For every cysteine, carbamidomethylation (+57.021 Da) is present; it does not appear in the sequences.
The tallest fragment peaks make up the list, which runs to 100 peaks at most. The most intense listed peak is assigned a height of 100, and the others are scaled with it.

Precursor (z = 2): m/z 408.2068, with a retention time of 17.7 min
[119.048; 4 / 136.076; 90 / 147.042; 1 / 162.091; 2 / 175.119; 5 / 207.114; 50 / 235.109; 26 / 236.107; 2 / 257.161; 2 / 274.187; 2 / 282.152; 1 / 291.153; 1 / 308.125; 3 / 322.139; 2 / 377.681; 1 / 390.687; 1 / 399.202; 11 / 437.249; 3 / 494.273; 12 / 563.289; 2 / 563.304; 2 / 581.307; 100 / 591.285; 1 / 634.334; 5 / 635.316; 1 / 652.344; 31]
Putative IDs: {"YASGYVR": "very strong, 99%"}
Modifications: none
Formula: C37H54N10O11
Monoisotopic mass: 814.3974 Da
Precursor mass error: +2.1 ppm
Cleavages seen: 6 of 6
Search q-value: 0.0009
Residues the ladder does not order: none
Assigned peaks:
y1: 175.119
y2: 274.187
y3: 437.249
y4: 494.273
y5: 581.307
y5^2+: 291.153
y6: 652.344
b2: 235.109
b3: 322.139
y2-NH3: 257.161
y5-H2O: 563.289
y5-H2O^2+: 282.152
y6-H2O: 634.334
y6-NH3: 635.316
a2: 207.114
prec-H2O^2+: 399.202
int SGY: 308.125
immonium Y: 136.076

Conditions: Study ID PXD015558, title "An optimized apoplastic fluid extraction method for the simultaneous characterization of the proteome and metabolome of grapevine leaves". In terms of species, the sample is from Vitis vinifera. Sample conditions: material: leaf apoplastic fluid; extract: apoplastic proteins, methanol/ammonium acetate precipitated, in-gel trypsin digest. The digestion used trypsin. Analysis was carried out on TripleTOF 6600.